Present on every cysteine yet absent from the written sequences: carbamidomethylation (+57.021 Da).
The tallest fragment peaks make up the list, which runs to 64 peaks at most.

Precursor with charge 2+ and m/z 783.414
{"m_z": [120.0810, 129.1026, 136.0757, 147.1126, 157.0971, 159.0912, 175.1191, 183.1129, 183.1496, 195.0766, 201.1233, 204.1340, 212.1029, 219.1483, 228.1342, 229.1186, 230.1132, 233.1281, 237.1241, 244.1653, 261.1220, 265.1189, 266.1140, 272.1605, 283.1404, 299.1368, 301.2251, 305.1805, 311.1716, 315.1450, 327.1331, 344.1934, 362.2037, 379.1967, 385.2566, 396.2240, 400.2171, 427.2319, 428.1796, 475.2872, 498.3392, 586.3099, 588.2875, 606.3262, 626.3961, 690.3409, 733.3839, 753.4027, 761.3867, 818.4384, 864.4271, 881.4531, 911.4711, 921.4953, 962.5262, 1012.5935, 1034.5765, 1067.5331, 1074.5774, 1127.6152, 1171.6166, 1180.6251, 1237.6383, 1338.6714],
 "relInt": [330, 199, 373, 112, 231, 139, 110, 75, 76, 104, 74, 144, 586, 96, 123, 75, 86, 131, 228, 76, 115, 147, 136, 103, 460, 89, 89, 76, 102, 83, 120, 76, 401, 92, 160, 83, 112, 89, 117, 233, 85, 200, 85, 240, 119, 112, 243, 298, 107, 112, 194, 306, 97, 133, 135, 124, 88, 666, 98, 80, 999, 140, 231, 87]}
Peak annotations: 147.11: y1 | 204.13: y2 | 305.18: y3 | 362.20: y4 | 475.29: y5 | 606.33: y6 | 753.40: y7 | 881.45: y8 | 1067.53: y9 | 1180.63: y10 | 1237.64: y11 | 157.10: b2 | 228.13: b3 | 344.19: y4-H2O | 864.43: y8-NH3 | 311.17: b4-H2O | 129.10: a2 | 230.11: internal GAT | 272.16: internal TGL | 120.08: imm. F | 159.09: imm. W
Putative IDs:
1) VGATGLWQFMIGTGK, 99%
Intensity explained: 39% | Bonds covered: 13 of 14 | From protein: Membrane-bound lytic murein transglycosylase D (PBR_0735, D8DT56) | Protein positions: 165-179 | Taxon: Segatella baroniae | Precursor neutral mass: 1564.813 Da
Probable second peptide in the scan: NPALPPLMPFLDNK (2+, m/z 783.92): 212.10: b2 | 283.14: b3 | 396.22: b4 | 733.38: y6 | 1171.62: y10

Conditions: Species of origin: Segatella baroniae B14. Prevotella bryantii B14 was grown anaerobically with or without monensin (ethanol vehicle control) and sampled over 72 h for label-free proteomics. The design compares monensin-treated and control cultures across time points, with triplicate cultures. Protein extraction, SDS-PAGE, in-gel tryptic digest, STAGE tips; nano-LC (C18, 110 min gradient) on Q Exactive HF-X, label-free quantification with MaxQuant. Sample details: strain: B14; material: cells; medium: M2-B. The sample was digested using trypsin. Ion dissociation was performed by HCD.